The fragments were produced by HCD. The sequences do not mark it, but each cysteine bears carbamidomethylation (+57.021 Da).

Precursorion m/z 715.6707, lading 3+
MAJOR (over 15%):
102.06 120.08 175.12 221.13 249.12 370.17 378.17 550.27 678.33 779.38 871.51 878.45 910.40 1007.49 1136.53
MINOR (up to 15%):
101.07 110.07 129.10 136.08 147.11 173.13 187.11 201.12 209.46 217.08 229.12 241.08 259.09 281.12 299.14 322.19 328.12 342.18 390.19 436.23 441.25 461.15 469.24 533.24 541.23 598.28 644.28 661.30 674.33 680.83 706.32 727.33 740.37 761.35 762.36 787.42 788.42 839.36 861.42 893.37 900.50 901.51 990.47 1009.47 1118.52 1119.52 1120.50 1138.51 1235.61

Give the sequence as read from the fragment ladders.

Precursor: m/z 715.6707; charge: 3+; neutral mass: 2143.990 Da.

y-ion series, C-terminus onward, starting at 19.018 (water plus a proton):
y1 175.12: +156.10 = R
y2 322.19: +147.07 = F
y3 436.23: +114.04 = N
y4 550.27: +114.04 = N
y5 678.33: +128.06 = Q
y6 779.38: +101.05 = T
y7 878.45: +99.07 = V
y8 1007.49: +129.04 = E
y9 1136.53: +129.04 = E
y10 1235.61: +99.08 = V
From the end of the y ladder to the whole peptide (MH+): 909.39 = unidentified residues

b series, read from the N-terminus, starting from a proton (1.007):
b2 249.12: +248.11 = a gap, perhaps F + T
b3 378.17: +129.05 = E
b4 541.23: +163.06 = Y
b 839.36: +298.13 = unidentified residues
b 910.40: +71.04 = A
b 1009.47: +99.07 = V
b 1138.51: +129.04 = E

From these steps alone: [248.11]EY[298.13]AVEEVTQNNFR.

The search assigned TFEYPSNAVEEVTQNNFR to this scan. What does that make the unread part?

- TF: calculated 248.116, observed 248.11
- PSN: calculated 298.128, observed 298.13
Total: 2143.981 Da calculated, 2143.990 Da from the precursor.

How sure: 99%
Annotated peaks: 101.07: Q immonium, 102.06: E immonium, 120.08: F immonium, 136.08: Y immonium, 173.13: int VT-CO, 175.12: y1, 201.12: int VT, 221.13: a2, 229.12: int VE, 241.08: int EE-H2O, 249.12: b2, 259.09: int EE, 281.12: int PSN-H2O, 299.14: int PSN, 322.19: y2, 370.17: int PSNA, 378.17: b3, 390.19: y6²⁺, 436.23: y3, 469.24: int PSNAV, 541.23: b4, 550.27: y4, 598.28: int PSNAVE, 661.30: y5-NH3, 678.33: y5, 762.36: y6-NH3, 779.38: y6, 839.36: b7, 861.42: y7-NH3, 878.45: y7, 893.37: b8-NH3, 910.40: b8, 990.47: y8-NH3, 1007.49: y8, 1009.47: b9, 1118.52: y9-H2O, 1119.52: y9-NH3, 1120.50: b10-H2O, 1136.53: y9, 1138.51: b10, 1235.61: y10